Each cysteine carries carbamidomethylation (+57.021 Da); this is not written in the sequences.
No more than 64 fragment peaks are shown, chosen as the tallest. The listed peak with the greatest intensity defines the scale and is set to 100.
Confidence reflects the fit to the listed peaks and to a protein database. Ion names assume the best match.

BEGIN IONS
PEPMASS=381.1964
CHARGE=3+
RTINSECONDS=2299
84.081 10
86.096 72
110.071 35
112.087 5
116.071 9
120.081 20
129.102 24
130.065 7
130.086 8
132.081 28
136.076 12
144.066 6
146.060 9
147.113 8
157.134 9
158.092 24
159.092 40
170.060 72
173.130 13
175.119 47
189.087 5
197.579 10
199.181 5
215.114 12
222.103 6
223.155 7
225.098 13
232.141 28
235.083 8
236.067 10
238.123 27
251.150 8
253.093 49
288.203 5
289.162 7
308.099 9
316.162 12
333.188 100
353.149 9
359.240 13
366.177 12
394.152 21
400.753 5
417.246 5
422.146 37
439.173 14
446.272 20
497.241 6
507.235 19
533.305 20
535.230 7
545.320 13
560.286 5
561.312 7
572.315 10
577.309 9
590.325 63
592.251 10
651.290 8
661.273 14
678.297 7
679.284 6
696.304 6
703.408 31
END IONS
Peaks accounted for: 333.188 is y3, 86.096 is Imm-L/I, 590.325 is y6, 253.093 is int DH, 175.119 is y1, 159.092 is Imm-W, 110.071 is Imm-H, 703.408 is y7, 232.141 is y2, 158.092 is y1-17, 446.272 is y4, 533.305 is y5, 439.173 is b3, 225.098 is int DH-28, 215.114 is y2-17, 316.162 is y3-17, 366.177 is int DHL, 572.315 is y6-18, 251.150 is int HL, 678.297 is b6-18, 223.155 is int HL-28, 696.304 is b6, 112.087 is Imm-R-17
Possible peptides:
  WDHLGSITGR, 0.99
Modified residues: none; Intensity explained: 55%; From protein: NAD/NADP octopine/nopaline dehydrogenase, alpha-helical domain-containing protein (TGME49_290200, A0A125YGZ5)

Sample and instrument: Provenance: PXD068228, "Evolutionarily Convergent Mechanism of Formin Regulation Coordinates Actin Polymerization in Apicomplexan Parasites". The material is from Toxoplasma gondii ME49. Sample conditions: strain: ME49; extract: in-gel tryptic digest. The proteins had been digested by trypsin. Source instrument: Orbitrap Eclipse.